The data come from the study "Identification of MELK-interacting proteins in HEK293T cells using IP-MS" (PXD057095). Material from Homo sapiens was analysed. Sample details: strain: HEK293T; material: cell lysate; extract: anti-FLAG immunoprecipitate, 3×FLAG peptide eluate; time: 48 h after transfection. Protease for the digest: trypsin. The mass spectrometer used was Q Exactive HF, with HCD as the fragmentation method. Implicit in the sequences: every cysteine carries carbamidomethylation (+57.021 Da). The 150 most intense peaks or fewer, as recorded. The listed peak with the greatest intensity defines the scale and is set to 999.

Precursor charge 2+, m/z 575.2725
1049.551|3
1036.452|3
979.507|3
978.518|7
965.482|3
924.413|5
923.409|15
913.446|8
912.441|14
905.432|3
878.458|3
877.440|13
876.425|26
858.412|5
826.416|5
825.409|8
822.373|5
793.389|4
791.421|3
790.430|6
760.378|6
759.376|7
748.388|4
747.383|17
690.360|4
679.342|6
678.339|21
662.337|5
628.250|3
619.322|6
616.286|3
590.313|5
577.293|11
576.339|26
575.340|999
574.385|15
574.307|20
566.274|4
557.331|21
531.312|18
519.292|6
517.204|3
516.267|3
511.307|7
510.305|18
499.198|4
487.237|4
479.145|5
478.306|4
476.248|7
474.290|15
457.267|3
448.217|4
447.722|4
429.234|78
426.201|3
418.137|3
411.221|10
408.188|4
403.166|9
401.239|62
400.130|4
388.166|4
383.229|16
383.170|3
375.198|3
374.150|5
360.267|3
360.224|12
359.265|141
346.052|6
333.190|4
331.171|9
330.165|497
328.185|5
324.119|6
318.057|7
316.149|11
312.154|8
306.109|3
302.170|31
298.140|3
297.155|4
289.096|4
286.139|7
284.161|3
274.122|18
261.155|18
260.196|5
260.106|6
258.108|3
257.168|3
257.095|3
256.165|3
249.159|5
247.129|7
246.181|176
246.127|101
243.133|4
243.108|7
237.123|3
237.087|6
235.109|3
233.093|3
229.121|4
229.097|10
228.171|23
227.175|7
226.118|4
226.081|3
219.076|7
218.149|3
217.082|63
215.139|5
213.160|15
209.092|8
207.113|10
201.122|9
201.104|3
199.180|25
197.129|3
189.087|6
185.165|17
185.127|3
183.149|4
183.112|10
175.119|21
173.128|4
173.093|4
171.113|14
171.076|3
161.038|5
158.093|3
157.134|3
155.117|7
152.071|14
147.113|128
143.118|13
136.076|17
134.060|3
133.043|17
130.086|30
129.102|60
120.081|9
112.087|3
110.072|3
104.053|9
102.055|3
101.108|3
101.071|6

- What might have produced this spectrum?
  CLEGACVVNK [99%]

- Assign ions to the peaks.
  147.113 (y(1)), 246.127 (a(2)), 129.102 (y(1)-H2O), 130.086 (y(1)-NH3), 876.425 (y(8)), 274.122 (b(2)), 261.155 (y(2)), 747.383 (y(7)), 133.043 (a(1)), 360.224 (y(3)), 403.166 (b(3)), 247.129 (a(2) iso1), 619.322 (y(5)), 858.412 (y(8)-H2O), 748.388 (y(7) iso1), 690.360 (y(6)), 101.108 (K immonium), 102.055 (E immonium)

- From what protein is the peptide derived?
  Prolow-density lipoprotein receptor-related protein 1 (LRP1, Q07954), residues 4347 to 4356.

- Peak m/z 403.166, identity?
  It is b(3) at m/z 403.166: the first 3 residues (CLE), charge 1+.

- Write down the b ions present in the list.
  b2 and b3.

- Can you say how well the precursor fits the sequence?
  The mass error is -1.2 ppm, as the calculated m/z is 575.2732.